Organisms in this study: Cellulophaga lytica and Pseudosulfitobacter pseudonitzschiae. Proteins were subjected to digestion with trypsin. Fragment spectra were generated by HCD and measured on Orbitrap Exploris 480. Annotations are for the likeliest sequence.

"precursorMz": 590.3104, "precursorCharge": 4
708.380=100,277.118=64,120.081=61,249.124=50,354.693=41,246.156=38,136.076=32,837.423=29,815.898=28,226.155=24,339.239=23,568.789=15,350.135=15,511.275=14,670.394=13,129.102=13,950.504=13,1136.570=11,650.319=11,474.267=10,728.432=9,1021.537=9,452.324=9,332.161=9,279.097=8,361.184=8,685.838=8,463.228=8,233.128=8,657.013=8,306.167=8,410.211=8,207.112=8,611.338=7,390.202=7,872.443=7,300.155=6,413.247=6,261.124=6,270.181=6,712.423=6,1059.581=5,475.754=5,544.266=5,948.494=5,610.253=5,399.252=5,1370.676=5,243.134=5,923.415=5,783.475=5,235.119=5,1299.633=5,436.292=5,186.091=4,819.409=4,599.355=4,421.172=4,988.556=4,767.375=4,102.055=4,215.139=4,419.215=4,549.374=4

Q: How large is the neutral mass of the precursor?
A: That works out to 2357.212 Da: (m/z − 1.00728) × 4.

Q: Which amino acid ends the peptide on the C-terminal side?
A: R, that is, arginine.

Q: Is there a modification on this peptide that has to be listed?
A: No modifications to list.

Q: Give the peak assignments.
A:
ion	m/z
y2	246.156
y3	361.184
y4	474.267
y5++	306.167
y6	708.380
y6++	354.693
y7	837.423
y7++	419.215
y8	950.504
y8++	475.754
y9	1021.537
y9++	511.275
y10	1136.570
y10++	568.789
y11	1299.633
y11++	650.319
y12	1370.676
y12++	685.838
y13++	767.375
y14++	815.898
y14+++	544.266
y15++	872.443
y17+++	657.013
b2	277.118
b3	390.202
b6	728.432
b7++	413.247
b8	988.556
b9	1059.581
y7-H2O	819.409
y7-H2O++	410.211
a2	249.124
EL-CO internal	215.139
PK internal	226.155
PY-CO internal	233.128
PH internal	235.119
EL internal	243.134
PY internal	261.124
YD internal	279.097
DAL internal	300.155
PYA internal	332.161
LPK internal	339.239
AYD internal	350.135
AYDA internal	421.172
PKLP internal	436.292
LPKL internal	452.324
PHID internal	463.228
PKLPY internal	599.355
PYAYD internal	610.253
PKLPYA internal	670.394
immonium E	102.055
immonium F	120.081
immonium Y	136.076

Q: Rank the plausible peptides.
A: FELPKLPYAYDALEPHIDAR (prob. 0.99)